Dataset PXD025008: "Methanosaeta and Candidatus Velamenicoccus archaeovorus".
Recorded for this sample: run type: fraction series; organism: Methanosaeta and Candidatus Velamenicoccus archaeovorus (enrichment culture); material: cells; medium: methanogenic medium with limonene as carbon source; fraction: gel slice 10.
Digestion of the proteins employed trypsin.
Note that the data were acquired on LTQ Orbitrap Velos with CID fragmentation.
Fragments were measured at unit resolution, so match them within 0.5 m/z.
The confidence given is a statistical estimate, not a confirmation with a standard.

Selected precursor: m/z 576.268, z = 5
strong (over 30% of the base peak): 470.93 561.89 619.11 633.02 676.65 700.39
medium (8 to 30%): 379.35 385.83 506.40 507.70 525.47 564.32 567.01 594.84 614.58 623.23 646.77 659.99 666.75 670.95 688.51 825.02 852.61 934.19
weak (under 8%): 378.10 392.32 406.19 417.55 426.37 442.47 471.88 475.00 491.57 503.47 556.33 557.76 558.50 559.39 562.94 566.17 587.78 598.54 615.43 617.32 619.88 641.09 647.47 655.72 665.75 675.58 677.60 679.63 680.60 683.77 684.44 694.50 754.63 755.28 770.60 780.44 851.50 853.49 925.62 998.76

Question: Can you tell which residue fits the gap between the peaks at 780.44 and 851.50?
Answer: The spacing of 71.06 matches alanine (A), whose residue mass is 71.04.

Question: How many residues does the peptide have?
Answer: 28 residues long.

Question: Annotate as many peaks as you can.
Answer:
ion	m/z
y8++	385.83
y10++	470.93
y11++	506.40
y17+++	561.89
y18+++	594.84
y19+++	633.02
y20+++	676.65
y21+++	700.39
y24+++	825.02
b4	406.19
b6	617.32
b7	780.44
b8	851.50
b16++	852.61
b17++	934.19
y6-H2O	564.32

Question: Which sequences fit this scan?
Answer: GANYPNYAMNVGHQGEYAGITSAAHAGR
Confidence in the match: 99%

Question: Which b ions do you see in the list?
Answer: b4, b6, b7, b8, b16 and b17.

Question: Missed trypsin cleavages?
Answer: No.